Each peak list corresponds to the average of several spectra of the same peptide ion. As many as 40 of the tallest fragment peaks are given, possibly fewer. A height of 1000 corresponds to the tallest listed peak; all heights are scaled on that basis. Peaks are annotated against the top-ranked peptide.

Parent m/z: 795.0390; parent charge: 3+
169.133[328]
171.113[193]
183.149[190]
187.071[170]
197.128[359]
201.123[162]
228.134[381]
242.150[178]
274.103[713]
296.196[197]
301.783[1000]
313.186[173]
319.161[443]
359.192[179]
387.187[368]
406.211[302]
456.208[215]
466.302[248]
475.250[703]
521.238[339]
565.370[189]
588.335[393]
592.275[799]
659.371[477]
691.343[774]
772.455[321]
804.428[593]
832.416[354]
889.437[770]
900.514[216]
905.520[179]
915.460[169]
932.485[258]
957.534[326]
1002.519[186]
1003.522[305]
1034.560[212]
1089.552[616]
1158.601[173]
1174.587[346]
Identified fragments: 406.211 y3; 521.238 y4; 592.275 y5; 691.343 y6; 804.428 y7; 932.485 y8; 1003.522 y9; 1174.587 y11; 228.134 b2; 915.460 y8-NH3; 313.186 internal AQL
Candidates:
* VQNGMFGAC(cam)LMGNAQLVADC(cam)VK, probability 0.90
Modified residues: carbamidomethylation on C9 and carbamidomethylation on C20; Calculated mass: 2382.0953 Da; Share of listed intensity explained: 31%; Bond coverage: 9 of 21; Taxon: Escherichia coli

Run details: Sample species: Escherichia coli. Ions fragmented via HCD.